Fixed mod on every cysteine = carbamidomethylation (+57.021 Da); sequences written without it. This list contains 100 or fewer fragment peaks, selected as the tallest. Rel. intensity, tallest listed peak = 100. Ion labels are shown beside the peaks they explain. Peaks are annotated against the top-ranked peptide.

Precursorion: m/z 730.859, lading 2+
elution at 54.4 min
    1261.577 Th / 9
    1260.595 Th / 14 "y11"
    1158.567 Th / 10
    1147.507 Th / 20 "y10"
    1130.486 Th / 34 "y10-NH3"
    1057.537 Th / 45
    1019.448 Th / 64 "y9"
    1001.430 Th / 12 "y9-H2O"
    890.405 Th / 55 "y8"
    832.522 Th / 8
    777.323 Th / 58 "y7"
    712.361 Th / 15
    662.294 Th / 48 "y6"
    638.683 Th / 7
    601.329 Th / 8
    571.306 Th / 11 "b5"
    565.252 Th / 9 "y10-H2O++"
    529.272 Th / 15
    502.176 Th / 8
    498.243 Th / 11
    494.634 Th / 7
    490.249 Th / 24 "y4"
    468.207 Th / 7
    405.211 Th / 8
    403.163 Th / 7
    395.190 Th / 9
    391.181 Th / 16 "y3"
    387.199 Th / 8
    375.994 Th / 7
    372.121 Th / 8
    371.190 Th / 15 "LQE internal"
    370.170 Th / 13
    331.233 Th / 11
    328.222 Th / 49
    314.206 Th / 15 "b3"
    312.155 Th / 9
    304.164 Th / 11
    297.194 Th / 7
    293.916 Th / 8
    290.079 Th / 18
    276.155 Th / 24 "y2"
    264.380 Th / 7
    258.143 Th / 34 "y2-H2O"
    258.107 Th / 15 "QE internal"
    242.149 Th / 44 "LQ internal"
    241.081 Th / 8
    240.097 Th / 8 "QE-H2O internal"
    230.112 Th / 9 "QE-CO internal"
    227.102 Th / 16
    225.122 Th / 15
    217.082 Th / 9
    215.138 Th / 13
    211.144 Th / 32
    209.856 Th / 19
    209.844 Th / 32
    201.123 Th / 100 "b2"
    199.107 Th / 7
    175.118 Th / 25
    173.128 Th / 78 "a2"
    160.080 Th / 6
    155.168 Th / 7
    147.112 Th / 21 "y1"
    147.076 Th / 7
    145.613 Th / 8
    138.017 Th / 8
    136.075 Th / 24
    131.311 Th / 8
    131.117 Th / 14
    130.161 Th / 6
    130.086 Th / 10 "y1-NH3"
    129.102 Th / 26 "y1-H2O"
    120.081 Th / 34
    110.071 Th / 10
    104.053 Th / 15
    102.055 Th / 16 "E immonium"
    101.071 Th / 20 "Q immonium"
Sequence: SLLQEIDGDVDEK
Chance of being right: 99%
Modifications: none; Molecular formula: C61H101N15O26; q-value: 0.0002; Protein: Uncharacterized protein LOC116301912 (LOC116301912, A0A6P8IJM4); Precursor neutral mass: 1459.703 Da; Stretches of unproven order: S1-L2, G8-D9

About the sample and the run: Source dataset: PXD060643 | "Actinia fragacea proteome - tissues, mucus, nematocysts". The sample under study is from Actinia fragacea. Experimental condition: extract: SDT buffer protein extract, trypsin digest. Proteolysis: trypsin. The instrument in this experiment was Q Exactive HF.